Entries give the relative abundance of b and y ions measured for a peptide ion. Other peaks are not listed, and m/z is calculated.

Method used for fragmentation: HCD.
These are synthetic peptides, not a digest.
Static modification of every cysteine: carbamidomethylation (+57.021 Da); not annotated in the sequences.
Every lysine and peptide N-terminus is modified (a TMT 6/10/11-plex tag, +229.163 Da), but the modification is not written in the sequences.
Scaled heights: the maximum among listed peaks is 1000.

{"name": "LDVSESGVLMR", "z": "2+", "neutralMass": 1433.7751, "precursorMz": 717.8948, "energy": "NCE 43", "moz": [175.119, 306.159, 343.254, 419.243, 458.281, 518.312, 557.350, 575.333, 644.382, 662.365, 773.424, 791.408, 860.456, 878.440, 917.478, 977.508, 1016.546, 1092.535, 1129.630], "h": [900, 130, 290, 90, 1000, 30, 270, 80, 250, 380, 210, 50, 180, 160, 620, 500, 250, 170, 50], "annotation": ["y1+", "y2+", "b1+", "y3+", "b2+", "y4+", "b3+", "y5+", "b4+", "y6+", "b5+", "y7+", "b6+", "y8+", "b7+", "y9+", "b8+", "y10+", "b9+"]}

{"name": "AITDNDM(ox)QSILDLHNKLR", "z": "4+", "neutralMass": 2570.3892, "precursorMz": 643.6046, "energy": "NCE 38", "moz": [175.119, 288.203, 301.207, 380.256, 414.291, 448.785, 505.327, 515.339, 562.841, 571.661, 619.383, 630.366, 645.461, 675.925, 719.441, 744.409, 759.504, 783.470, 856.988, 859.436, 896.563, 1006.471, 1009.647, 1124.674, 1237.758], "h": [180, 40, 280, 50, 520, 160, 980, 310, 420, 30, 890, 500, 30, 640, 1000, 210, 60, 250, 60, 480, 50, 50, 20, 30, 20], "annotation": ["y1+", "y2+", "b1+", "y4++", "b2+", "y5++", "y6++", "b3+", "y7++", "y12+++", "y8++", "b4+", "y3+", "y9++", "y10++", "b5+", "y4+", "y11++", "y12++", "b6+", "y5+", "b7+", "y6+", "y7+", "y8+"]}

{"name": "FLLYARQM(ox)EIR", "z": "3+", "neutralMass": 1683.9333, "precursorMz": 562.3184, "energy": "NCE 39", "moz": [175.119, 288.203, 377.239, 417.246, 490.323, 497.308, 561.337, 564.281, 603.407, 634.855, 692.340, 699.376, 755.918, 766.470, 837.507], "h": [460, 1000, 190, 80, 350, 200, 80, 10, 500, 50, 40, 180, 20, 200, 70], "annotation": ["y1+", "y2+", "b1+", "y3+", "b2+", "b6++", "b7++", "y4+", "b3+", "b8++", "y5+", "b9++", "b10++", "b4+", "b5+"]}

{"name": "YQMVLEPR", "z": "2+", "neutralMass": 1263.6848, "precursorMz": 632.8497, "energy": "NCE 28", "moz": [175.119, 272.172, 393.234, 401.214, 514.298, 521.292, 613.367, 652.333, 744.407, 751.401, 864.485, 872.466, 993.528, 1090.580], "h": [160, 1000, 100, 10, 20, 150, 30, 230, 50, 300, 230, 70, 440, 40], "annotation": ["y1+", "y2+", "b1+", "y3+", "y4+", "b2+", "y5+", "b3+", "y6+", "b4+", "b5+", "y7+", "b6+", "b7+"]}

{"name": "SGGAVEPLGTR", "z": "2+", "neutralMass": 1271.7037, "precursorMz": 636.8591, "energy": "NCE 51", "moz": [175.119, 272.166, 276.167, 317.202, 333.188, 374.224, 431.245, 446.272, 502.282, 543.325, 601.351, 672.367, 730.393, 827.446, 842.473, 956.516], "h": [580, 40, 50, 120, 80, 90, 380, 30, 1000, 350, 390, 20, 280, 20, 10, 20], "annotation": ["y1+", "y5++", "y2+", "b1+", "y3+", "b2+", "b3+", "y4+", "b4+", "y5+", "b5+", "y6+", "b6+", "b7+", "y8+", "y10+"]}

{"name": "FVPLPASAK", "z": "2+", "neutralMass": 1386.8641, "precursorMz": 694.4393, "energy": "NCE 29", "moz": [351.721, 376.276, 377.239, 447.313, 456.789, 476.307, 506.324, 534.345, 573.360, 686.444, 702.435, 815.519, 854.534, 912.572, 1011.640], "h": [40, 80, 270, 30, 10, 860, 50, 40, 10, 210, 370, 30, 10, 1000, 130], "annotation": ["y5++", "y1+", "b1+", "y2+", "y7++", "b2+", "y8++", "y3+", "b3+", "b4+", "y5+", "y6+", "b6+", "y7+", "y8+"]}

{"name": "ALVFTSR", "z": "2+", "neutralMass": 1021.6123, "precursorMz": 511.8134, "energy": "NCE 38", "moz": [175.119, 262.151, 301.207, 363.199, 414.291, 510.267, 513.360, 609.336, 660.428, 722.420, 761.476], "h": [690, 100, 380, 60, 580, 140, 1000, 170, 510, 230, 190], "annotation": ["y1+", "y2+", "b1+", "y3+", "b2+", "y4+", "b3+", "y5+", "b4+", "y6+", "b5+"]}

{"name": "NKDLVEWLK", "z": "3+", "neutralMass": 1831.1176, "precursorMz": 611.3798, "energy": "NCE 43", "moz": [344.213, 351.239, 376.276, 408.753, 465.295, 489.360, 514.829, 579.350, 672.390, 675.439, 804.482, 816.498, 903.550, 929.582, 1016.634, 1028.651, 1157.693], "h": [60, 30, 300, 1000, 190, 150, 100, 160, 30, 80, 60, 50, 20, 20, 20, 20, 20], "annotation": ["b1+", "b2++", "y1+", "b3++", "b4++", "y2+", "b5++", "b6++", "b7++", "y3+", "y4+", "b3+", "y5+", "b4+", "y6+", "b5+", "b6+"]}

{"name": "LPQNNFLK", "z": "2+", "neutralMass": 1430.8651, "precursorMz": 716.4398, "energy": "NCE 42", "moz": [343.254, 376.276, 440.307, 489.360, 545.316, 568.366, 636.428, 682.409, 750.471, 796.451, 864.514, 943.520, 992.573, 1056.604, 1089.625], "h": [930, 1000, 40, 410, 40, 70, 230, 60, 160, 90, 210, 70, 60, 40, 420], "annotation": ["b1+", "y1+", "b2+", "y2+", "y7++", "b3+", "y3+", "b4+", "y4+", "b5+", "y5+", "b6+", "y6+", "b7+", "y7+"]}

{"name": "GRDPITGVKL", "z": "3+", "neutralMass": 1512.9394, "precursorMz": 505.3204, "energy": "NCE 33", "moz": [222.150, 279.664, 373.752, 384.732, 435.256, 463.766, 478.821, 489.360, 513.301, 558.320, 588.428, 614.385, 645.450, 746.497, 956.634], "h": [30, 1000, 20, 70, 40, 30, 10, 160, 30, 50, 30, 20, 110, 130, 160], "annotation": ["b2++", "b3++", "y5++", "b5++", "b6++", "b7++", "y7++", "y2+", "b8++", "b3+", "y3+", "y9++", "y4+", "y5+", "y7+"]}

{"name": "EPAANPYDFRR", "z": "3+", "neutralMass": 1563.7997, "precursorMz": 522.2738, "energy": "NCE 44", "moz": [166.114, 175.119, 239.648, 297.161, 331.220, 359.213, 378.693, 427.219, 456.266, 478.288, 484.241, 519.759, 527.303, 555.278, 593.315, 598.340, 603.804, 712.383, 756.379, 853.432], "h": [10, 630, 550, 70, 320, 1000, 10, 230, 250, 140, 40, 30, 690, 30, 70, 510, 200, 320, 30, 50], "annotation": ["y2++", "y1+", "y3++", "y4++", "y2+", "b1+", "y5++", "y6++", "b2+", "y3+", "y7++", "y8++", "b3+", "y9++", "y4+", "b4+", "y10++", "b5+", "y5+", "y6+"]}

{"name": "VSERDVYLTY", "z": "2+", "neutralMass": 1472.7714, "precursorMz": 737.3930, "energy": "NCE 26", "moz": [182.081, 283.129, 329.239, 408.724, 458.258, 539.790, 596.332, 646.856, 816.441, 915.510, 929.473, 1145.547, 1191.657], "h": [100, 330, 100, 370, 100, 280, 650, 1000, 110, 100, 130, 230, 320], "annotation": ["y1+", "y2+", "b1+", "b5++", "b6++", "b7++", "b8++", "b9++", "b5+", "b6+", "y7+", "y9+", "b8+"]}